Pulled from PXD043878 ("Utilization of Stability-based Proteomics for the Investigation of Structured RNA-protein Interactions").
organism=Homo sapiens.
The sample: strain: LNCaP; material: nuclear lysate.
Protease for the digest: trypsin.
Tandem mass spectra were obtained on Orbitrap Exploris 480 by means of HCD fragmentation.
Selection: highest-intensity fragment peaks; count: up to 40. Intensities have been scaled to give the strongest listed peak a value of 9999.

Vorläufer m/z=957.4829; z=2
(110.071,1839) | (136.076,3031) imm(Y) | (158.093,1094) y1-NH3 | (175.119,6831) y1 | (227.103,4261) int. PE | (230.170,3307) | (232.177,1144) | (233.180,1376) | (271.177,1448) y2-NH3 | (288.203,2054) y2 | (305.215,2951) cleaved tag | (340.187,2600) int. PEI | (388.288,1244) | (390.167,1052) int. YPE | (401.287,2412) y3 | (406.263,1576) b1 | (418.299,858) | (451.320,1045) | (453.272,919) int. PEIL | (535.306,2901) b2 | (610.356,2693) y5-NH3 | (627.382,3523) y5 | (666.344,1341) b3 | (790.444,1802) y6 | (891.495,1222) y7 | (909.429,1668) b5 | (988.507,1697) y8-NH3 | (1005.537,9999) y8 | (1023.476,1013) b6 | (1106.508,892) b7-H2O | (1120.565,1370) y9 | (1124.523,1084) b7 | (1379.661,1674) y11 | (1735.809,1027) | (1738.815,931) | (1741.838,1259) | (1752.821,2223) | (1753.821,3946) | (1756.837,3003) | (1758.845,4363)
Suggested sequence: [TMTpro]-TEMQDNTYPEILR [very strong, 99%]
Formula: C76[13C]7H133N19[15N]2O28S
Monoisotopic mass: 1912.9525 Da
Error: -0.7 ppm
Matched intensity: 70%
Bond coverage: 11 of 12
Neutral mass: 1912.951 Da